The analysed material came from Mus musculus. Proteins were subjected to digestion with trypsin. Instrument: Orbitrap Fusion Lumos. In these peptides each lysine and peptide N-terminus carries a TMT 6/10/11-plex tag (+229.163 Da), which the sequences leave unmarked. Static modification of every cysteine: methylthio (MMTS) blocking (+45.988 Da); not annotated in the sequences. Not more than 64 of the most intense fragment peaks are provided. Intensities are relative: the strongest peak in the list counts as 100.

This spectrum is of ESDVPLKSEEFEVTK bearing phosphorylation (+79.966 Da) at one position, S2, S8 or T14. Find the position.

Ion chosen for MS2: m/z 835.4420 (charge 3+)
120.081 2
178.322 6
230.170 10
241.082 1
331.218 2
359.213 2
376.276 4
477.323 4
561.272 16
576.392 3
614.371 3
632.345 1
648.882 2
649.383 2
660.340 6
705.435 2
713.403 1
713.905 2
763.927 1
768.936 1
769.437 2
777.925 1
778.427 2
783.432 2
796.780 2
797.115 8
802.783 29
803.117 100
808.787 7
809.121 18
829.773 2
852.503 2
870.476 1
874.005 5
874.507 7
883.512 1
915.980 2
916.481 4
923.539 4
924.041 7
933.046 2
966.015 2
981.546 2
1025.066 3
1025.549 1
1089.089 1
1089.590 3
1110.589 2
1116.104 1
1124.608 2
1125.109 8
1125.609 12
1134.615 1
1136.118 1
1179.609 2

Assigned site S8: ESDVPLKS(ph)EEFEVTK. Ion evidence (b3 at 561.272, b7²⁺ at 614.371 and b4 at 660.340) fits S8, not S2. Evidence: y2 at 477.323, y3 at 576.392 and y5 at 852.503. Fits S8. Does not fit T14.

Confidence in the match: 99%
Assigned peaks:
376.276  y1
477.323  y2
576.392  y3
705.435  y4
852.503  y5
981.546  y6
1110.589  y7
359.213  b1
561.272  b3
660.340  b4
870.476  b6
614.371  b7²⁺
1179.609  y8-H3PO4
768.936  y9-H3PO4²⁺
874.005  y11-H3PO4²⁺
923.539  y12-H3PO4²⁺
648.882  b8-H3PO4²⁺
713.403  b9-H3PO4²⁺
777.925  b10-H3PO4²⁺
915.980  b12-H3PO4²⁺
331.218  a1
632.345  a4
802.783  prec-H3PO4³⁺
829.773  prec-NH3³⁺
120.081  immonium F
230.170  tag ion
649.383  b8-H3PO4²⁺ 13C
713.905  b9-H3PO4²⁺ 13C
769.437  y9-H3PO4²⁺ 13C
778.427  b10-H3PO4²⁺ 13C
874.507  y11-H3PO4²⁺ 13C
916.481  b12-H3PO4²⁺ 13C
924.041  y12-H3PO4²⁺ 13C